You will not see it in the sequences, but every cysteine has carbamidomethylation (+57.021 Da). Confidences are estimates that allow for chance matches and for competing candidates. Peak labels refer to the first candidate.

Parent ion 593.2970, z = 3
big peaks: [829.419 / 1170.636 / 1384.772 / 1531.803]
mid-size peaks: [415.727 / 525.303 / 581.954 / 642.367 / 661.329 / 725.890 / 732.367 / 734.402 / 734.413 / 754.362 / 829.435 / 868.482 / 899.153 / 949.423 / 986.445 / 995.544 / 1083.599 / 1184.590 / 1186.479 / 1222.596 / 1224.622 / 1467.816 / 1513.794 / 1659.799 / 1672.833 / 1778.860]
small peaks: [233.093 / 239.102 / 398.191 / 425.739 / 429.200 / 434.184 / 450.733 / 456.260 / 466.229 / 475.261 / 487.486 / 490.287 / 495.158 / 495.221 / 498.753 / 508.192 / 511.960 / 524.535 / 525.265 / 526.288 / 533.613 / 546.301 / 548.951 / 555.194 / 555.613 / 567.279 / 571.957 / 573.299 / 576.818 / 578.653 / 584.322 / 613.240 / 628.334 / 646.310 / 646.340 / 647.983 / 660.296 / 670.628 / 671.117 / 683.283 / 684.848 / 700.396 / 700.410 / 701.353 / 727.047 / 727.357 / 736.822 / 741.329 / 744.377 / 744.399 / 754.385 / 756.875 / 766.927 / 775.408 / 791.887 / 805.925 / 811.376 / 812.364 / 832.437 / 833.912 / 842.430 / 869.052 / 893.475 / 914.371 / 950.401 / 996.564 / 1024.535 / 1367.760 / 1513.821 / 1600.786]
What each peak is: y7-18^2 = 425.74 | b4 = 495.16 | y4 = 525.30 | y10-18^2 = 576.82 | y11^2 = 642.37 | y7 = 868.48 | y8 = 996.56 | y9 = 1083.60 | y10 = 1170.64 | y12-17 = 1367.76 | y12 = 1384.77 | y13-18 = 1513.79 | y13 = 1531.80
Sequences that fit:
- DMM(+15.99)TISSKETLKSYK [likely]
- DM(+15.99)MTISSKETLKSYK [unlikely]
The fragments leave the site open.

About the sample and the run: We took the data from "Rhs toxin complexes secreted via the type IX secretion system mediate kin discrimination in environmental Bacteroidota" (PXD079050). Sample organism: Chryseobacterium nematophagum. The protein sample was treated with trypsin for digestion. Acquisition instrument: timsTOF HT.